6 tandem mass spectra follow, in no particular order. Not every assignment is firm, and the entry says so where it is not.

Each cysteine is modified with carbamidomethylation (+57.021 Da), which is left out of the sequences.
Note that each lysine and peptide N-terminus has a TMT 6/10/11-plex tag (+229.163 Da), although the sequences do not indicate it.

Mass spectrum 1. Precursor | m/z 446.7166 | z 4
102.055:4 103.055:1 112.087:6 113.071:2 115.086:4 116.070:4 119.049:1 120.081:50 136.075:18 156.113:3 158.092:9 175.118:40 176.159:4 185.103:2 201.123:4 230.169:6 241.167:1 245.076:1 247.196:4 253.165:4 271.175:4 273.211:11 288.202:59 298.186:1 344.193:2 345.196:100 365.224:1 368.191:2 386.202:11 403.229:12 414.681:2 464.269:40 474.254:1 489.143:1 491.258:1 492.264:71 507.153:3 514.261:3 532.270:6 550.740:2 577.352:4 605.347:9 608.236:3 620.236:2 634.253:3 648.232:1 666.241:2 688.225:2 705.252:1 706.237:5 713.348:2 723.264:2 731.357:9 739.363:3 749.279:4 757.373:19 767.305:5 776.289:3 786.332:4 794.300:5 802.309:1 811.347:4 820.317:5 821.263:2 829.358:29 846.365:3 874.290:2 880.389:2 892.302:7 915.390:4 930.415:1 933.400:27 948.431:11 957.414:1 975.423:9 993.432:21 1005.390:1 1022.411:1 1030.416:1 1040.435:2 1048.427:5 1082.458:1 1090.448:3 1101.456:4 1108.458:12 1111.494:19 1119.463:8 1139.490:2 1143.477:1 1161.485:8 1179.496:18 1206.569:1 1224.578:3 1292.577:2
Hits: {"DFLADFYLEDLR and a calcium ion in place of two protons (+37.947 Da), position not fixed by the fragments": 0.90}
From protein: ZP domain-containing protein (NEMVEDRAFT_v1g211658, A7SFX2)
Location: 8-19
Organism: Nematostella vectensis
Fragment matches:
175.118 → y1
288.202 → y2
403.229 → y3
532.270 → y4
1108.458 → y8
1179.496 → y9
1292.577 → y10
345.196 → b1
492.264 → b2
605.347 → b3
829.358 → b5
1139.490 → b7
158.092 → y1-NH3
271.175 → y2-NH3
386.202 → y3-NH3
514.261 → y4-H2O
1090.448 → y8-H2O
1161.485 → y9-H2O
474.254 → b2-H2O
811.347 → b5-H2O
464.269 → a2
577.352 → a3
1111.494 → a7
245.076 → int. ED
102.055 → immonium E
112.087 → immonium R-NH3
120.081 → immonium F
136.075 → immonium Y
230.169 → tag ion

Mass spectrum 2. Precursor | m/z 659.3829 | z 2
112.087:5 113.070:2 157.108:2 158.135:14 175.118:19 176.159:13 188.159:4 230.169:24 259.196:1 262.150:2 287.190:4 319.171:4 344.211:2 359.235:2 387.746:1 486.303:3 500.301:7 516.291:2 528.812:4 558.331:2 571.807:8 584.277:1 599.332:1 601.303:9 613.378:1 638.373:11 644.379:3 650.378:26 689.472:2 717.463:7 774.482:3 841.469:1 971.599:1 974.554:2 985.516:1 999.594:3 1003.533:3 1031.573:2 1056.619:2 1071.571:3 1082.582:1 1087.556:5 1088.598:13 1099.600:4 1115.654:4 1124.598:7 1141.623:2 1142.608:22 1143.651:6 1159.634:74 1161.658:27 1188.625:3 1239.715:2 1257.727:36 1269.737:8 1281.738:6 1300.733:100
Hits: no confident match

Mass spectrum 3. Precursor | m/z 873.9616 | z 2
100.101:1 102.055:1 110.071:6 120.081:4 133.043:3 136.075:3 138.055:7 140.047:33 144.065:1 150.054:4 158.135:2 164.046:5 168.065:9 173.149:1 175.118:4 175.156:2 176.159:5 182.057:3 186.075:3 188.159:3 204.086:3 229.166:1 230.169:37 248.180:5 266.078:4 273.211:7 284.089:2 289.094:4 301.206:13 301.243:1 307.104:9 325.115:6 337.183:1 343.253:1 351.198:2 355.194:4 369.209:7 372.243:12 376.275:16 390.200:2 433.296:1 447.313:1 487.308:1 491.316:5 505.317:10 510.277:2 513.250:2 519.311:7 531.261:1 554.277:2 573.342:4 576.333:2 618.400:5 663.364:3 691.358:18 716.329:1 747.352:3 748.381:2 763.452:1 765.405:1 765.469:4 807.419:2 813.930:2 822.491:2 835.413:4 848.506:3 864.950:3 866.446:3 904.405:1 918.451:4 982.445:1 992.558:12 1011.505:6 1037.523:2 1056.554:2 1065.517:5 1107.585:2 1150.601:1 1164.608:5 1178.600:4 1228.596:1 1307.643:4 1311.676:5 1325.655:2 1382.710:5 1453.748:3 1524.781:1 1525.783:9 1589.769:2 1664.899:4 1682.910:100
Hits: {"AAFGDGSM[Oxidation]FIEK": 0.99}
Modified residues: oxidation on M8
Calculated mass: 1745.9064 Da
Peptide ends: one end was not made by the enzyme
Order not fixed by the main ion series: none
Fragment matches:
376.275 → y1
505.317 → y2
618.400 → y3
765.469 → y4
1056.554 → y7
1228.596 → y9
301.206 → b1
372.243 → b2
519.311 → b3
576.333 → b4
691.358 → b5
748.381 → b6
835.413 → b7
982.445 → b8
487.308 → y2-H2O
848.506 → y5-CH4SO
992.558 → y7-CH4SO
1107.585 → y8-CH4SO
1164.608 → y9-CH4SO
1311.676 → y10-CH4SO
1382.710 → y11-CH4SO
918.451 → b8-CH4SO
1065.517 → b9-CH4SO
1178.600 → b10-CH4SO
1307.643 → b11-CH4SO
273.211 → a1
491.316 → a3
663.364 → a5
807.419 → a7
864.950 → precursor-H2O^2+
390.200 → int. FIE
102.055 → immonium E
120.081 → immonium F
230.169 → tag ion

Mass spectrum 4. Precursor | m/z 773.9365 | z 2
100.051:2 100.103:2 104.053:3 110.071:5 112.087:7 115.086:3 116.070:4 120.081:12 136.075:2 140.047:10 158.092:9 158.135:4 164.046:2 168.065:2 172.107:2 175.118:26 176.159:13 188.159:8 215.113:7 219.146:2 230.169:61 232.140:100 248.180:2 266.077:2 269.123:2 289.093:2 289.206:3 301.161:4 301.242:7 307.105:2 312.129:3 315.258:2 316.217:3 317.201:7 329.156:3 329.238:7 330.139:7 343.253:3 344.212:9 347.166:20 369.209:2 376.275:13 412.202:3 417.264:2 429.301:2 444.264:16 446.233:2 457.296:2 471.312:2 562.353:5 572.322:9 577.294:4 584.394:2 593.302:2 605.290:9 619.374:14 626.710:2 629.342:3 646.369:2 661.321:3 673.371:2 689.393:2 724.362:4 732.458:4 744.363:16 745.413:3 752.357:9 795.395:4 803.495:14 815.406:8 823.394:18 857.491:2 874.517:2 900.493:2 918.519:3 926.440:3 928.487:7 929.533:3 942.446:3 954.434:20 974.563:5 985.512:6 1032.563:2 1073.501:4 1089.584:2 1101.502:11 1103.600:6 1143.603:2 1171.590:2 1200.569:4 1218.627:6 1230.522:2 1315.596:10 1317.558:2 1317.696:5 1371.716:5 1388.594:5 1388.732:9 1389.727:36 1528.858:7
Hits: {"NIDTAIAVSSGLR with an M+1 precursor": 0.35}
Fragment matches:
175.118 → y1
689.393 → y7
974.563 → y10
1089.584 → y11
344.212 → b1
457.296 → b2
572.322 → b3
673.371 → b4
857.491 → b6
158.092 → y1-NH3
316.217 → a1
429.301 → a2
112.087 → immonium R-NH3
230.169 → tag ion

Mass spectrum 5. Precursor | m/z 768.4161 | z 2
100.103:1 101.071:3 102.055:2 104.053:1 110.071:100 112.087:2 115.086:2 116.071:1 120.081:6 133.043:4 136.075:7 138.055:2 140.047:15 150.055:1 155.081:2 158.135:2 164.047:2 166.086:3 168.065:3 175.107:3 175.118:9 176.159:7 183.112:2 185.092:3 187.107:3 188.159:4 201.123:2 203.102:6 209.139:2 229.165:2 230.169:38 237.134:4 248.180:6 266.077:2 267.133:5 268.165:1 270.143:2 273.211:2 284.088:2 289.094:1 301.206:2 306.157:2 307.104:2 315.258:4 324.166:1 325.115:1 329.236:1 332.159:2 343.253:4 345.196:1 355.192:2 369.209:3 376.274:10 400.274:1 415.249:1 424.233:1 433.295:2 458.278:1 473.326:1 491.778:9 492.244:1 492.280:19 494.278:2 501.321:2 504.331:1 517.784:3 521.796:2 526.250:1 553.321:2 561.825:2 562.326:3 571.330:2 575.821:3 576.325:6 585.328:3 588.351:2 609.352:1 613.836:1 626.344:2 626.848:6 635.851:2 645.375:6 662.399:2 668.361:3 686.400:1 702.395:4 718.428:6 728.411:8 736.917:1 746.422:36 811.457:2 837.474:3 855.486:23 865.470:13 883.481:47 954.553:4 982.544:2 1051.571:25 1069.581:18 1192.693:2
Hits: {"IGTSGTHVSVTTF": 0.99}
Modified residues: only the fixed ones
Calculated mass: 1534.8194 Da
From protein: Uncharacterized protein (NEMVEDRAFT_v1g207973, A7S7G4)
Location: 358-370
Organism: Nematostella vectensis
Peptide ends: one end was not made by the enzyme
Order not fixed by the main ion series: V10-T11
Fragment matches:
166.086 → y1
267.133 → y2
343.253 → b1
400.274 → b2
501.321 → b3
588.351 → b4
645.375 → b5
746.422 → b6
883.481 → b7
982.544 → b8
491.778 → b8^2+
1069.581 → b9
728.411 → b6-H2O
865.470 → b7-H2O
1051.571 → b9-H2O
575.821 → b10-H2O^2+
626.344 → b11-H2O^2+
315.258 → a1
473.326 → a3
718.428 → a6
855.486 → a7
954.553 → a8
175.107 → int. TT-CO
183.112 → int. VT-H2O
185.092 → int. TT-H2O
187.107 → int. VS
201.123 → int. VT
203.102 → int. TT
209.139 → int. HV-CO
237.134 → int. HV
306.157 → int. HVS-H2O
324.166 → int. HVS
110.071 → immonium H
120.081 → immonium F
230.169 → tag ion

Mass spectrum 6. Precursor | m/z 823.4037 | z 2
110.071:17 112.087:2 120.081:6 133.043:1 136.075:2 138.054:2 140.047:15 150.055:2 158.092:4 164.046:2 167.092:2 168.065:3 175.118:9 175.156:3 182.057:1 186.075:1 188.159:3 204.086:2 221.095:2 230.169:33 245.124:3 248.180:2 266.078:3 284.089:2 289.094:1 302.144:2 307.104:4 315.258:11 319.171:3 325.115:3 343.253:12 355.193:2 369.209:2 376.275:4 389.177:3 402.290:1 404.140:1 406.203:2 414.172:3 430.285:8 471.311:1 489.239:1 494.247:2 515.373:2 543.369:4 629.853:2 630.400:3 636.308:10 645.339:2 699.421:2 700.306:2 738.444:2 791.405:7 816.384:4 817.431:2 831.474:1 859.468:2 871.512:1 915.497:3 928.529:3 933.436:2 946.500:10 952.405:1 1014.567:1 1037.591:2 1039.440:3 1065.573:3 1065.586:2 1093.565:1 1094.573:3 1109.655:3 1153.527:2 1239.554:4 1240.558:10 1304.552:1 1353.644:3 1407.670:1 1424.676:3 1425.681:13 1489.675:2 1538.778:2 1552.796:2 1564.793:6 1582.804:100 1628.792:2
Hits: {"ISISSNDFM[Oxidation]SGSR": 0.99}
Modified residues: oxidation on M9
Calculated mass: 1644.7980 Da
From protein: Tetraspanin (NEMVEDRAFT_v1g233752, A7SZI2)
Location: 42-54
Organism: Nematostella vectensis
Peptide ends: one end was not made by the enzyme
Order not fixed by the main ion series: S5-N6, G11-S12
Fragment matches:
175.118 → y1
319.171 → y3
406.203 → y4
700.306 → y6
343.253 → b1
430.285 → b2
543.369 → b3
630.400 → b4
831.474 → b6
946.500 → b7
1093.565 → b8
158.092 → y1-NH3
245.124 → y2-NH3
302.144 → y3-NH3
389.177 → y4-NH3
489.239 → y5-CH4SO
636.308 → y6-CH4SO
952.405 → y9-CH4SO
1039.440 → y10-CH4SO
1239.554 → y12-CH4SO
699.421 → b5-H2O
315.258 → a1
402.290 → a2
515.373 → a3
1065.573 → a8
791.405 → precursor-CH4SO^2+
404.140 → int. SSND
112.087 → immonium R-NH3
120.081 → immonium F
230.169 → tag ion

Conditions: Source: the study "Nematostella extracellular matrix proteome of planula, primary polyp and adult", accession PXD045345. Derived from Nematostella vectensis. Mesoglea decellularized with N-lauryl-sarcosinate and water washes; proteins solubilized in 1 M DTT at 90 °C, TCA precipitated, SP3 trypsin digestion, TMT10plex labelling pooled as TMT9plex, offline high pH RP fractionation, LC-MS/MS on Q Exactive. Proteins were cut into peptides with trypsin. Instrument of acquisition: Q Exactive.